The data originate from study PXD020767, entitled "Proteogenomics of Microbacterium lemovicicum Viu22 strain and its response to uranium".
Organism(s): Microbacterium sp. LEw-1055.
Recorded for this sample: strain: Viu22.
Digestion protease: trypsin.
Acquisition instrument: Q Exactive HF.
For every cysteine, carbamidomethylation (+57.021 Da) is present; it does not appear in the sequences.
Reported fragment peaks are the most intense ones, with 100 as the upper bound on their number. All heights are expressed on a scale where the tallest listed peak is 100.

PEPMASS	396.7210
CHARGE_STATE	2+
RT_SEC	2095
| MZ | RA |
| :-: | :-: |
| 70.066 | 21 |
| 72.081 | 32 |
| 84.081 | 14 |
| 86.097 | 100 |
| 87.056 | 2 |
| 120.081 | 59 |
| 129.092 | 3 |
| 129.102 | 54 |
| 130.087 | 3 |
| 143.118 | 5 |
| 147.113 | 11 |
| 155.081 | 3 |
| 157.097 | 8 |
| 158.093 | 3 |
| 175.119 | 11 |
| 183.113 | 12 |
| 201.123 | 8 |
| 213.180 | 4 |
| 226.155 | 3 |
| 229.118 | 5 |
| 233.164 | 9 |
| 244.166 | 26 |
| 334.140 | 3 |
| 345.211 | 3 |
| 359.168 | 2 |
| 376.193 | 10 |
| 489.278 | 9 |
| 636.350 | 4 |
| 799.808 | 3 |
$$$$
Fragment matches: y1 +R 175.12; y3 +NS 376.19; y4 +L 489.28; y5 +F 636.35; b2 +GV 157.10; y1-17 158.09; y3-17 359.17; a2 129.10; imm. V 72.08; imm. L/I 86.10; imm. N 87.06; imm. F 120.08
Top candidate: GVFLNSR [highly likely, 95%]
Molecular formula: C35H57N11O10; Precursor mass error: -1.9 ppm; Backbone bonds with an ion: 4 of 6; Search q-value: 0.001; Precursor neutral mass: 791.427 Da